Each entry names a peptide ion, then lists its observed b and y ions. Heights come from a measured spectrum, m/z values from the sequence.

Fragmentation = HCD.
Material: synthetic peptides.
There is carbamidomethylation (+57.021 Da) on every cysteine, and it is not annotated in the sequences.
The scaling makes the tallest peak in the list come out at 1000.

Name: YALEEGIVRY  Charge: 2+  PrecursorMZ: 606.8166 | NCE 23
pic 182.081 / 41 y1
pic 235.108 / 1000 b2
pic 338.182 / 237 y2
pic 348.192 / 305 b3
pic 368.703 / 6 y6^2+
pic 433.224 / 17 y7^2+
pic 437.251 / 248 y3
pic 477.234 / 258 b4
pic 489.766 / 503 y8^2+
pic 516.280 / 433 b9^2+
pic 525.285 / 40 y9^2+
pic 550.335 / 94 y4
pic 606.277 / 161 b5
pic 663.298 / 49 b6
pic 736.399 / 680 y6
pic 776.383 / 63 b7
pic 865.441 / 666 y7
pic 875.451 / 49 b8
pic 978.525 / 630 y8
pic 1031.552 / 32 b9
pic 1049.563 / 141 y9

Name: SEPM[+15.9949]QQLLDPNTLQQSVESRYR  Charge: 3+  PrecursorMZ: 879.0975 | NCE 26
pic 175.119 / 9 y1
pic 217.082 / 48 b2
pic 291.161 / 19 y4^2+
pic 314.135 / 11 b3
pic 338.182 / 3 y2
pic 355.683 / 3 y5^2+
pic 405.217 / 2 y6^2+
pic 448.733 / 4 y7^2+
pic 461.170 / 17 b4
pic 512.762 / 11 y8^2+
pic 576.791 / 15 y9^2+
pic 581.315 / 11 y4
pic 589.229 / 18 b5
pic 633.333 / 7 y10^2+
pic 683.857 / 8 y11^2+
pic 710.358 / 7 y5
pic 717.287 / 22 b6
pic 740.879 / 6 y12^2+
pic 789.405 / 1000 y13^2+
pic 830.371 / 20 b7
pic 846.919 / 236 y14^2+
pic 903.461 / 278 y15^2+
pic 943.455 / 8 b8
pic 960.003 / 264 y16^2+
pic 1024.032 / 165 y17^2+
pic 1024.517 / 142 y8
pic 1058.482 / 4 b9
pic 1088.061 / 215 y18^2+
pic 1161.579 / 32 y19^2+
pic 1210.105 / 70 y20^2+
pic 1577.803 / 8 y13

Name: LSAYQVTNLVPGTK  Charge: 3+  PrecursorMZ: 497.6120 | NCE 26
pic 147.113 / 43 y1
pic 201.123 / 305 b2
pic 201.621 / 299 y4^2+
pic 251.155 / 35 y5^2+
pic 272.160 / 59 b3
pic 402.235 / 1000 y4
pic 435.224 / 119 b4
pic 501.303 / 216 y5
pic 563.282 / 494 b5
pic 614.387 / 107 y6
pic 662.351 / 303 b6
pic 728.430 / 201 y7
pic 763.398 / 41 b7
pic 829.478 / 173 y8
pic 877.441 / 625 b8
pic 928.546 / 49 y9
pic 990.525 / 533 b9